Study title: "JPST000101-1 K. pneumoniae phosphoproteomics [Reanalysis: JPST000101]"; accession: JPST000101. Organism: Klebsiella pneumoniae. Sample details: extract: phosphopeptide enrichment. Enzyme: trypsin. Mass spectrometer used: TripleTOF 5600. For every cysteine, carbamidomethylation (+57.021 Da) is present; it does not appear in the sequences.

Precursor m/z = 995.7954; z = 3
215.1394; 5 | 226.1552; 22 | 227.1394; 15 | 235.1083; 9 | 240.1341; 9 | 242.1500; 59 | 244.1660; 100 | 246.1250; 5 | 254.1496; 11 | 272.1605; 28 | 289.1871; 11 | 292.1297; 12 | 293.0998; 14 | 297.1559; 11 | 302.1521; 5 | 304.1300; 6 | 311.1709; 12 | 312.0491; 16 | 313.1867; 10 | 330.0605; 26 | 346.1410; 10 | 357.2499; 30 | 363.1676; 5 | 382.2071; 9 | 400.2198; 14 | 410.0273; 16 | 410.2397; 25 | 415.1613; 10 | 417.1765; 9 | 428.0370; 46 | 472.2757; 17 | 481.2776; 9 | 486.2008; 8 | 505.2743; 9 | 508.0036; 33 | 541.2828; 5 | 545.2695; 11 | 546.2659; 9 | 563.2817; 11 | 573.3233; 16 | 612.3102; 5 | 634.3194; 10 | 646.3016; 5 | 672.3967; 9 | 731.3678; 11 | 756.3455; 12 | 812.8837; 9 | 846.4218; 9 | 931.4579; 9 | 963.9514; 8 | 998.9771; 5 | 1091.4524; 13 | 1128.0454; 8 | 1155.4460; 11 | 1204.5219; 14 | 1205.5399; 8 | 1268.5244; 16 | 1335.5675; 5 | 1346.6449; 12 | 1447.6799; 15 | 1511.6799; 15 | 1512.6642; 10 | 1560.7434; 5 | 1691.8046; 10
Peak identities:
ion	m/z
y6	731.3678
y8 +EA	931.4579
b15	1511.6799
b24-NH3(2+)	1205.5399
Hits:
1. AELPAGVESVADQDENGESREAN(+0.98)GMPRR (prob. 20%)
2. AYSGEGAIADDAGNASRNPALIM(+15.99)MFDRR (prob. 10%)
3. AELPAGVESVADQDENGESREANGMPRR as its M+1 isotope (prob. 10%)
4. AELPAGVESVADQDEN(+0.98)GESREANGMPRR (prob. 10%)
Precursor neutral mass: 2984.364 Da